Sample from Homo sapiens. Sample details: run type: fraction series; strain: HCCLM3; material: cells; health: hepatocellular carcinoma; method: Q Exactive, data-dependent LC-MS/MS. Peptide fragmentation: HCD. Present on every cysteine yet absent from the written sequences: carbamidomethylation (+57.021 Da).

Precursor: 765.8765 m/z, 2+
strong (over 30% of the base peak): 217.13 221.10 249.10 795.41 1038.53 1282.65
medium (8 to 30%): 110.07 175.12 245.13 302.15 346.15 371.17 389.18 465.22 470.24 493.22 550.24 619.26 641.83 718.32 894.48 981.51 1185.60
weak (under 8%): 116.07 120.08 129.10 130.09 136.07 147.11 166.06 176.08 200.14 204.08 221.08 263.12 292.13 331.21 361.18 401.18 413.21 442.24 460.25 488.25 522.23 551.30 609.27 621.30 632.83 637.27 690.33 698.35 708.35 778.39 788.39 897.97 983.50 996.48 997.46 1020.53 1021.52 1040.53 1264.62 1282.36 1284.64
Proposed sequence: [-17.0265]-QHPFGSVPFGYGVR
Confidence: 0.99
Mods: cyclisation to pyroglutamate on the N-terminus
Calculated monoisotopic mass: 1529.7415 Da
Explained intensity: 84%
Cleavages seen: 9 of 13
Observed mass: 1529.738 Da
Residues the ladder does not order: Q1-H2, F9-Y11, G12-V13
Peak annotations: imm(H) 110.07, imm(F) 120.08, imm(Y) 136.07, y1 175.12, PF-CO internal 217.13, a2 221.10, PF internal 245.13, b2 249.10, FGS internal 292.13, PFG internal 302.15, y3 331.21, b3 346.15, PFGS internal 389.18, a4 465.22, PFGSV internal 488.25, b4 493.22, PFGYG internal 522.23, b5 550.24, b6-H2O 619.26, PFGYGV internal 621.30, y12-H2O++ 632.83, b6 637.27, y12++ 641.83, y6 698.35, b7-H2O 718.32, y7-NH3 778.39, y7 795.41, y8 894.48, y9 981.51, y10-H2O 1020.53, y10-H2O M+1 1021.52, y10 1038.53, y11 1185.60, y12 1282.65